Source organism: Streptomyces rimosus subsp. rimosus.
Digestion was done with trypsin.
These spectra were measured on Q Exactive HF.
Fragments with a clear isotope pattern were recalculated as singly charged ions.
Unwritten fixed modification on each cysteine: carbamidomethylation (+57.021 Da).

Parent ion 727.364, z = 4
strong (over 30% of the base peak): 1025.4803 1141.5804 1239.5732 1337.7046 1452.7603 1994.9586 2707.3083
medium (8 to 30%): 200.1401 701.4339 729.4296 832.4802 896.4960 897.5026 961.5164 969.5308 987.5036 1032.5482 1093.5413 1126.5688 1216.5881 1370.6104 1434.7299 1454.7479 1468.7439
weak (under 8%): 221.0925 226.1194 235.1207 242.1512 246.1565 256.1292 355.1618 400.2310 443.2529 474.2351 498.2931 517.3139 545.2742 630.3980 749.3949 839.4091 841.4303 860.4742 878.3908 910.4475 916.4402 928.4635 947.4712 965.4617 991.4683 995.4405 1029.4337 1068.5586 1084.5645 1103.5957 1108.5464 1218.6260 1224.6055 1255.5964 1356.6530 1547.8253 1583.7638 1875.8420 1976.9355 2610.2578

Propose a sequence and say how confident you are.
AKPLMRPEDADVDMPVGDHMALALTGR
Estimated probability: 99%

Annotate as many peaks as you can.
517.3139 is y5; 630.3980 is y6 +L; 701.4339 is y7 +A; 832.4802 is y8 +M; 969.5308 is y9 +H; 1084.5645 is y10 +D; 1141.5804 is y11 +G; 1337.7046 is y13 +PV; 1468.7439 is y14 +M; 1583.7638 is y15 +D; 2610.2578 is y24; 2707.3083 is y25 +P; 200.1401 is b2 +AK; 1224.6055 is b11

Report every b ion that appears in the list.
b2 and b11.

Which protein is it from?
histidine kinase (kdpD2, A0ABY3YWL3), residues 554 to 580.

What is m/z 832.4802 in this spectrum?
m/z 832.4802 is assigned as y8, that is, the last 8 residues (MALALTGR), charge 1+.